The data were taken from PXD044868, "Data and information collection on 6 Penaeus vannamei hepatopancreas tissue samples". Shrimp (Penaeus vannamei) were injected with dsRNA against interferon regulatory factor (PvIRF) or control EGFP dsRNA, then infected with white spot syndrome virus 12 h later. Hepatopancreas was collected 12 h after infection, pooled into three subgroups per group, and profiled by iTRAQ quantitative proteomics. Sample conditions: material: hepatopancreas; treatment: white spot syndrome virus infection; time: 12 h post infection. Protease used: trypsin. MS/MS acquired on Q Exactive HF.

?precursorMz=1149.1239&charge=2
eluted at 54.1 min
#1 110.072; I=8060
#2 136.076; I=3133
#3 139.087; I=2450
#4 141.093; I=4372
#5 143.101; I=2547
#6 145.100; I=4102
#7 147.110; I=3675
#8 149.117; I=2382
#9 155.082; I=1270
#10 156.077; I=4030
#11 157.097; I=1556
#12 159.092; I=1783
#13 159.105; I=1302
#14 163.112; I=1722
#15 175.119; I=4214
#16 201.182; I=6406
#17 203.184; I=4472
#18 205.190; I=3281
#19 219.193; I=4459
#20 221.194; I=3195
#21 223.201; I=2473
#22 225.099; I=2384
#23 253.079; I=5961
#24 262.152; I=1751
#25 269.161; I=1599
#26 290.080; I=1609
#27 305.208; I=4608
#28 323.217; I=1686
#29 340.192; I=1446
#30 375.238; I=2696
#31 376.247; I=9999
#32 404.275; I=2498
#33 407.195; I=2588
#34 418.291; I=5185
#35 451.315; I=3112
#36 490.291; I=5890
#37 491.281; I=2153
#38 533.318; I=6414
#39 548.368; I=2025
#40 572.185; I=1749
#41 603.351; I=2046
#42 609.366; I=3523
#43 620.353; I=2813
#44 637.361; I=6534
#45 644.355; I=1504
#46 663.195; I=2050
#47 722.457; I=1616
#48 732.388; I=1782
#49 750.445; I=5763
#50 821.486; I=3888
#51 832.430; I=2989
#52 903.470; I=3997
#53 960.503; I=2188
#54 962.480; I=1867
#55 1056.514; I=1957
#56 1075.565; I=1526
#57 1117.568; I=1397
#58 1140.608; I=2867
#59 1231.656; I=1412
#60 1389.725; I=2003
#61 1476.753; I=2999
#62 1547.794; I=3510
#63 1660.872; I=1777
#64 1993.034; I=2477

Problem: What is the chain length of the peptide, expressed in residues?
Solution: 19 residues in total.

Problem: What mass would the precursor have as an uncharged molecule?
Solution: The value is 2296.233 Da, the product of (m/z − 1.00728) and 2.

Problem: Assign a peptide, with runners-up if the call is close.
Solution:
1) (itraq8)-ANFLASGTGVITEEVELSR 0.99

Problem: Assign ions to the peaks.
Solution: b1 at 376.247, b3 at 637.361, b2 at 490.291, b4 at 750.445, y1 at 175.119, b5 at 821.486, a3 at 609.366, y15 at 1547.794, y14 at 1476.753, p-NH3(2+) at 1140.608, y3 at 375.238, y5 at 603.351, y13 at 1389.725, y8 at 962.480, y6 at 732.388, y16 at 1660.872, y2 at 262.152, y9 at 1075.565, y11 at 1231.656

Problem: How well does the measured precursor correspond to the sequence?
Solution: Calculated m/z: 1149.1181; error: +5.0 ppm.

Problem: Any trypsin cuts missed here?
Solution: None present.

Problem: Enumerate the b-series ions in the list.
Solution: b1, b2, b3, b4 and b5.